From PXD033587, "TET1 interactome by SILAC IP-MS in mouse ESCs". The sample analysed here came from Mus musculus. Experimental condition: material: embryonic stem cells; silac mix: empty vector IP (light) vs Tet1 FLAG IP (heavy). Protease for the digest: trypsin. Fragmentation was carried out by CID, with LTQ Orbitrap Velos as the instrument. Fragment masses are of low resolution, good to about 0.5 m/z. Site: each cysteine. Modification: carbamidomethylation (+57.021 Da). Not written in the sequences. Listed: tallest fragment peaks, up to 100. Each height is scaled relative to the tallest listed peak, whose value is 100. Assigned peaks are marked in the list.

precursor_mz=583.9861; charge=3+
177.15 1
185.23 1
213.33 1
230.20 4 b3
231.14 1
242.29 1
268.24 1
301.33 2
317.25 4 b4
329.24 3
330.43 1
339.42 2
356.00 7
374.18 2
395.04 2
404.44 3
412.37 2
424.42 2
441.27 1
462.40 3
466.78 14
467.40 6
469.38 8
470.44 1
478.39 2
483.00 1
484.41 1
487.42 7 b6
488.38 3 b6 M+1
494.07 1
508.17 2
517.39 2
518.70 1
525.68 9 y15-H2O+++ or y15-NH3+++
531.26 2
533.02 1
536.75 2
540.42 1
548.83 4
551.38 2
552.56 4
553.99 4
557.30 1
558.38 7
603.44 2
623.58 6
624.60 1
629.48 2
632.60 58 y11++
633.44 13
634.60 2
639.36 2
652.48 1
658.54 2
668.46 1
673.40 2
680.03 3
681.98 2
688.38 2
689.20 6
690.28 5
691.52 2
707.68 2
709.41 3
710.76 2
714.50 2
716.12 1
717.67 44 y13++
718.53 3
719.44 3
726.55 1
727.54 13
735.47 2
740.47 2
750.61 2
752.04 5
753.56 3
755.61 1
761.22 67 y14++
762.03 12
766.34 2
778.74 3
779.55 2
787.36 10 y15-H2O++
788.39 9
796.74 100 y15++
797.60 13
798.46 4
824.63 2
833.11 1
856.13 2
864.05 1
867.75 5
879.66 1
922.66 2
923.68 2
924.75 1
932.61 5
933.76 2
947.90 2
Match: SAASGIPYHSEVPVSLK[Label:13C(6)15N(2)]
Confidence: 99%
Modified residues: a heavy SILAC label on K17
Calculated monoisotopic mass: 1748.9188 Da
Share of listed intensity explained: 53%
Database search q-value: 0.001
Protein: Spectrin beta chain, non-erythrocytic 1 (Sptbn1, Q62261)
Protein positions: 2241-2257
Taxon: Mus musculus
Residues whose order the peaks leave open: S1-A2, G5-I6, P7-K17